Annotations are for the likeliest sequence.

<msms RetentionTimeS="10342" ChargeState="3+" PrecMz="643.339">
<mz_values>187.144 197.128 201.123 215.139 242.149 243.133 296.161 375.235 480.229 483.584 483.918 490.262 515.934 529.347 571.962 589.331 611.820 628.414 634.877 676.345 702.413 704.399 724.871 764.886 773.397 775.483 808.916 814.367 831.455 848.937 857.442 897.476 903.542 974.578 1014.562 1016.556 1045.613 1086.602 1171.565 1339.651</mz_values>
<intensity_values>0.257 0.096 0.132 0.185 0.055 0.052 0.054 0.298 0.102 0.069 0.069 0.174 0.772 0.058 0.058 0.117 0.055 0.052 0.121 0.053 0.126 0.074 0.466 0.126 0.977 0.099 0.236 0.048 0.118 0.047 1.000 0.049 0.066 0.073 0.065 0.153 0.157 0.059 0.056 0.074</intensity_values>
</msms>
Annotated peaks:
  375.235 y3 +SLR
  490.262 y4 +D
  589.331 y5 +V
  702.413 y6 +L
  831.455 y7 +E
  676.345 y11++
  724.871 y12++ +P
  773.397 y13++ +P
  808.916 y14++ +A
  857.442 y15++ +P
  571.962 y15+++
  215.139 b2 +IT
  764.886 y13-NH3++
  197.128 b2-H2O
  187.144 a2
  201.123 SL internal
  242.149 QI internal
  243.133 EL internal
Hits: {"ITPAPPEQIQELVDSLR with a sodium ion in place of a proton (+21.982 Da); the site is not settled": "90%"}
From protein: Sodium:solute symporter family protein (CT1806, Q8KBI1); Position in protein: 567-583; Neutral mass: 1926.995 Da

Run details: Species of origin: Chlorobaculum tepidum TLS. Recorded for this sample: material: whole cell lysate; time: 20 hours post incubation. Protein cleavage by trypsin. The method of fragmentation was HCD.